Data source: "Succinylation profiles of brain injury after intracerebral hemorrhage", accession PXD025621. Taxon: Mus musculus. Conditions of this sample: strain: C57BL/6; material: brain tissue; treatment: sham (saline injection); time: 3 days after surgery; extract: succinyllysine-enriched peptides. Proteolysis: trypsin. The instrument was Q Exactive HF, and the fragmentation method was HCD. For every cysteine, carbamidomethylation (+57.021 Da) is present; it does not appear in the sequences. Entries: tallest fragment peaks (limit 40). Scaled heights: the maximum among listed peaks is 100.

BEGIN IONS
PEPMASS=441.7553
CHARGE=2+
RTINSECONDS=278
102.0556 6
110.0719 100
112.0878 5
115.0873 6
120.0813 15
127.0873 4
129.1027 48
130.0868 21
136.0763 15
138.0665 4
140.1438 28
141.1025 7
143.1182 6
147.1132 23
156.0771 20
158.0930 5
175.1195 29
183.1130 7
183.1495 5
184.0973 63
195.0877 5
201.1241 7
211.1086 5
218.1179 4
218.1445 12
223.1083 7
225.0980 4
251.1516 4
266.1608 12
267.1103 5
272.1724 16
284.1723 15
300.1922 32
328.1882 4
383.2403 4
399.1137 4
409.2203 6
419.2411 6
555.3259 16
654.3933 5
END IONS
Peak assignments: 147.11 = y1 | 284.17 = y2 | 383.24 = y3 | 555.33 = y5 | 654.39 = y6 | 328.19 = b2 | 129.10 = y1-H2O | 130.09 = y1-NH3 | 266.16 = y2-H2O | 201.12 = a1 | 300.19 = a2 | 409.22 = internal TAVH | 110.07 = H immonium
Interpretation: K(succ)VTAVHK
Certainty: secure
Mods: succinylation on K1
Calculated monoisotopic mass: 881.4971 Da
Share of listed intensity explained: 50%
Precursor neutral mass: 881.496 Da
Residues the ladder does not order: T3-A4